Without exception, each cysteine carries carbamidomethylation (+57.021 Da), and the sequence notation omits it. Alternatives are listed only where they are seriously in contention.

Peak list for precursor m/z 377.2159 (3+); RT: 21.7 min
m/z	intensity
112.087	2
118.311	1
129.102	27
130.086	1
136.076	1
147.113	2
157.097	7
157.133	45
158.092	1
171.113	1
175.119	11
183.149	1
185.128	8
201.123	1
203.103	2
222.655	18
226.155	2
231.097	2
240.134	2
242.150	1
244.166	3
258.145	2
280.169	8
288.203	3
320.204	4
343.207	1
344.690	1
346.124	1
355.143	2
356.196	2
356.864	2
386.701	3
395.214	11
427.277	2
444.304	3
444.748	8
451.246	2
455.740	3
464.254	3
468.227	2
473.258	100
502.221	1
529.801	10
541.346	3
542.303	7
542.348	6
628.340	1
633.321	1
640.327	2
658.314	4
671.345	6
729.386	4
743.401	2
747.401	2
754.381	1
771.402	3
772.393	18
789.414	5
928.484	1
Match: ALGVTEDRLR (prob. 99%)
Theoretical neutral mass: 1128.6251 Da | Explained intensity: 85% | Cleavages seen: 9 of 9 | Source protein: Mitochondrial proton/calcium exchanger protein (LETM1, O95202) | Observed mass: 1128.626 Da
Ions assigned: 112.09 is immonium R-NH3, 129.10 is internal-GV-CO, 157.10 is internal-GV, 157.13 is a2, 158.09 is y1-NH3, 171.11 is internal-LG, 175.12 is y1, 185.13 is b2, 201.12 is internal-VT, 203.10 is internal-TE-CO, 222.66 is y3++, 231.10 is internal-TE, 240.13 is internal-GVT-H2O, 242.15 is b3, 258.15 is internal-GVT, 280.17 is y4++, 288.20 is y2, 344.69 is y5++, 346.12 is internal-TED, 386.70 is y6-NH3++, 395.21 is y6++, 427.28 is y3-NH3, 444.30 is y3, 444.75 is y7++, 464.25 is y8-H2O++, 473.26 is y8++, 502.22 is internal-TEDR, 529.80 is y9++, 542.30 is y4-NH3, 671.35 is y5-NH3, 771.40 is y6-H2O, 772.39 is y6-NH3, 789.41 is y6, 928.48 is y8-NH3

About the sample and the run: Sample origin: Homo sapiens. Protease used: trypsin. Mass spectrometer: Q Exactive. Fragmentation method: HCD.